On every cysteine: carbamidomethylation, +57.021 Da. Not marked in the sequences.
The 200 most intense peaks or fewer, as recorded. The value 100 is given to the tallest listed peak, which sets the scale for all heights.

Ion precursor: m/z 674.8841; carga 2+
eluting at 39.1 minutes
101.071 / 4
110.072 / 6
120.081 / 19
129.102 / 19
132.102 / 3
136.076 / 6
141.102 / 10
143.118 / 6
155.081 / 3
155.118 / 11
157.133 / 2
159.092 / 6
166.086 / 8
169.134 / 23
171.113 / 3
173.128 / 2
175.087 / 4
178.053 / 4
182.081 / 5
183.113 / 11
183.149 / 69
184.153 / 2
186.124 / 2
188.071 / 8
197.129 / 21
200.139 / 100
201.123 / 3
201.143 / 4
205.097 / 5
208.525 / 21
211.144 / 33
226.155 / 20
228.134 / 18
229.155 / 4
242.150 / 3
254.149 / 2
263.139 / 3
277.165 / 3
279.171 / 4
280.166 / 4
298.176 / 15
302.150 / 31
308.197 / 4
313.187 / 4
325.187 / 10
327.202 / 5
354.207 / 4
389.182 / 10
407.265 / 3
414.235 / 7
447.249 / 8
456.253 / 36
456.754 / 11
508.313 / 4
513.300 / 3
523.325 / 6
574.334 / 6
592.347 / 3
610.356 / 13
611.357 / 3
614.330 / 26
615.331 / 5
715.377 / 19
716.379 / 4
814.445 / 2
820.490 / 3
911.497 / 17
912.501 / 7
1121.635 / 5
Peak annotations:
y1 +W	205.097
y2 +P	302.150
y3 +S	389.182
y5 +PK	614.330
y6 +T	715.377
y7 +V	814.445
y8 +P	911.497
y8^2	456.253
y10 +PL	1121.635
b2 +NI	228.134
b3 +P	325.187
y8-18^2	447.249
a2	200.139
int. PV-28	169.134
int. VT-28	173.128
int. VT-18	183.113
int. IP-28	183.149
int. PV	197.129
int. VT	201.123
int. IP	211.144
int. PK	226.155
int. PVT-18	280.166
int. PVT	298.176
int. PLP	308.197
int. PKS	313.187
int. TPK	327.202
int. PLPV	407.265
int. TPKS	414.235
int. PLPVT	508.313
int. PVTPK	523.325
int. PVTPKS	610.356
immonium W	159.092
int. IP-28 isotope	184.153
a2 isotope	201.143
y8^2 isotope	456.754
int. PVTPKS isotope	611.357
y5 isotope	615.331
y6 isotope	716.379
y8 isotope	912.501
Matches:
1) NIPLPVTPKSPW, very strong, 99%
Theoretical neutral mass: 1347.7551 Da
Precursor error: -1.1 ppm
Share of listed intensity explained: 76%
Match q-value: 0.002
Peptide ends: one end was not made by the enzyme

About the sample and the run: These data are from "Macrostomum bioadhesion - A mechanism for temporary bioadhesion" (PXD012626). Sample from Macrostomum lignano. Conditions of this sample: strain: DV1; material: adhesive footprints. Digestion of the proteins employed chymotrypsin. Data were collected with HCD fragmentation on Q Exactive.